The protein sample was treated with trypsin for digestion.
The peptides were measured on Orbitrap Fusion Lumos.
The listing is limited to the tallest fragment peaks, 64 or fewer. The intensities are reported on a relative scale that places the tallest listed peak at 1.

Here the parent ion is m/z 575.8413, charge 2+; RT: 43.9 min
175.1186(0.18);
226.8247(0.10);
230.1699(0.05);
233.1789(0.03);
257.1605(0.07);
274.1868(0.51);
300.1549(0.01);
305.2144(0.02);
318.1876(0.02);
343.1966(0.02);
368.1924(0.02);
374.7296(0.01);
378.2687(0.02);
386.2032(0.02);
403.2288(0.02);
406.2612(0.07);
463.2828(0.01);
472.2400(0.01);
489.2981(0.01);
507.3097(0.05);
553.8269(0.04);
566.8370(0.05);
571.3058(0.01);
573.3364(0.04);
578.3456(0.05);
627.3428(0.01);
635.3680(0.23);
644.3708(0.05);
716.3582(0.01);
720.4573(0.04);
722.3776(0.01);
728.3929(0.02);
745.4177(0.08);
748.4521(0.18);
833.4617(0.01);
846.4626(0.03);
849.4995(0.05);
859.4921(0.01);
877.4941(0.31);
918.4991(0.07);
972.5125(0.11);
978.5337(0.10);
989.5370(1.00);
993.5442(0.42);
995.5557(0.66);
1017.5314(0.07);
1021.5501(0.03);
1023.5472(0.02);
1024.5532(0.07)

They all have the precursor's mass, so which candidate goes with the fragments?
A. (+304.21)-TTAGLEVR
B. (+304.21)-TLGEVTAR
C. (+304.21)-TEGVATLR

A.

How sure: 0.99
Peak assignments:
ion	m/z
y1	175.1186
y2	274.1868
y3	403.2288
y5	573.3364
y6	644.3708
y7	745.4177
b1	406.2612
b2	507.3097
b3	578.3456
b4	635.3680
b5	748.4521
b6	877.4941
y2-NH3	257.1605
y3-NH3	386.2032
y6-NH3	627.3428
y7-NH3	728.3929
b2-H2O	489.2981
a1	378.2687
a5	720.4573
a6	849.4995
precursor-H2O²⁺	566.8370
int(GLE)	300.1549
int(TAGL)	343.1966
cleaved tag	305.2144